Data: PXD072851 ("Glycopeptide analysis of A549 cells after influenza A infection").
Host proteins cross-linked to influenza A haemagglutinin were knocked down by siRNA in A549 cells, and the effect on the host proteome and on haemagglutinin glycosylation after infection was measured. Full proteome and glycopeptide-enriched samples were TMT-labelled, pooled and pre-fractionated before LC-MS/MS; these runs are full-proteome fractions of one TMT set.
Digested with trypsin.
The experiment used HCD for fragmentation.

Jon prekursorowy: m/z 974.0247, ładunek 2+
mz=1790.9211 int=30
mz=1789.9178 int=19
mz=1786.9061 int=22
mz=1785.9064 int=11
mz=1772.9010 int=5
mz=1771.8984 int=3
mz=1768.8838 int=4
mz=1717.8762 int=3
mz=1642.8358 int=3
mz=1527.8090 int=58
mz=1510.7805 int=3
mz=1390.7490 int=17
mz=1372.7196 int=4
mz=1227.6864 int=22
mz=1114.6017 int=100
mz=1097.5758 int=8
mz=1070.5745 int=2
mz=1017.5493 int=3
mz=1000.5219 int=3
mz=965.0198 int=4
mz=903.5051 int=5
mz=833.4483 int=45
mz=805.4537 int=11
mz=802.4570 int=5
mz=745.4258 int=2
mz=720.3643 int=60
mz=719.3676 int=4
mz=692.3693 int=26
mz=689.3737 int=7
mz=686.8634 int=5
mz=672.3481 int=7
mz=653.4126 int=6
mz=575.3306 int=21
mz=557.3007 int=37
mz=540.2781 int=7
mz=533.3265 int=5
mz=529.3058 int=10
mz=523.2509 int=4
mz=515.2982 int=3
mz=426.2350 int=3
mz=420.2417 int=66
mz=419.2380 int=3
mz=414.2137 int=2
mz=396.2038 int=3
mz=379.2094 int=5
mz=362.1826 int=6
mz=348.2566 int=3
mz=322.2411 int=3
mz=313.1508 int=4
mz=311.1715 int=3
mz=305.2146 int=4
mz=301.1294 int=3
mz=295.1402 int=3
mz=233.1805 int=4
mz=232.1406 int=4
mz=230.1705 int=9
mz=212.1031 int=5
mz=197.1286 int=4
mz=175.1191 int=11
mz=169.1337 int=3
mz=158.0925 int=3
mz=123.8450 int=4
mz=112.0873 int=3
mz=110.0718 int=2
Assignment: [TMTpro]-DHYIPNTLNPVFGR, probability 0.99
Mods: a TMTpro tag on the N-terminus | Calculated mass: 1946.0335 Da | Error: +0.7 ppm | Intensity explained: 79% | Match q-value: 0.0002 | Source protein: Myoferlin (MYOF, Q9NZM1) | Position in protein: 1591-1604 | Taxon: Homo sapiens | Observed mass: 1946.035 Da | Order taken from the database: P10-V11
Peak annotations:
mz=1790.9211 int=30 unknown
mz=1789.9178 int=19 unknown
mz=1786.9061 int=22 unknown
mz=1785.9064 int=11 unknown
mz=1772.9010 int=5 unknown
mz=1771.8984 int=3 unknown
mz=1768.8838 int=4 unknown
mz=1717.8762 int=3 unknown
mz=1642.8358 int=3 unknown
mz=1527.8090 int=58 y13+
mz=1510.7805 int=3 y13-NH3+
mz=1390.7490 int=17 y12+
mz=1372.7196 int=4 b9+
mz=1227.6864 int=22 y11+
mz=1114.6017 int=100 y10+
mz=1097.5758 int=8 y10-NH3+
mz=1070.5745 int=2 unknown
mz=1017.5493 int=3 y9+
mz=1000.5219 int=3 y9-NH3+
mz=965.0198 int=4 parent-H2O++
mz=903.5051 int=5 y8+
mz=833.4483 int=45 b4+
mz=805.4537 int=11 a4+
mz=802.4570 int=5 y7+
mz=745.4258 int=2 unknown
mz=720.3643 int=60 b3+
mz=719.3676 int=4 unknown
mz=692.3693 int=26 a3+
mz=689.3737 int=7 y6+
mz=686.8634 int=5 b9++
mz=672.3481 int=7 y6-NH3+
mz=653.4126 int=6 unknown
mz=575.3306 int=21 y5+
mz=557.3007 int=37 b2+
mz=540.2781 int=7 internal-PNTLN
mz=533.3265 int=5 unknown
mz=529.3058 int=10 a2+
mz=523.2509 int=4 unknown
mz=515.2982 int=3 unknown
mz=426.2350 int=3 internal-IPNT
mz=420.2417 int=66 b1+
mz=419.2380 int=3 unknown
mz=414.2137 int=2 internal-HYI
mz=396.2038 int=3 unknown
mz=379.2094 int=5 y3+
mz=362.1826 int=6 y3-NH3+
mz=348.2566 int=3 unknown
mz=322.2411 int=3 unknown
mz=313.1508 int=4 internal-PNT
mz=311.1715 int=3 internal-NPV
mz=305.2146 int=4 cleaved tag
mz=301.1294 int=3 internal-HY
mz=295.1402 int=3 internal-PNT-H2O
mz=233.1805 int=4 unknown
mz=232.1406 int=4 y2+
mz=230.1705 int=9 unknown
mz=212.1031 int=5 internal-PN
mz=197.1286 int=4 internal-PV
mz=175.1191 int=11 y1+
mz=169.1337 int=3 internal-PV-CO
mz=158.0925 int=3 y1-NH3+
mz=123.8450 int=4 unknown
mz=112.0873 int=3 R-NH3 immonium
mz=110.0718 int=2 H immonium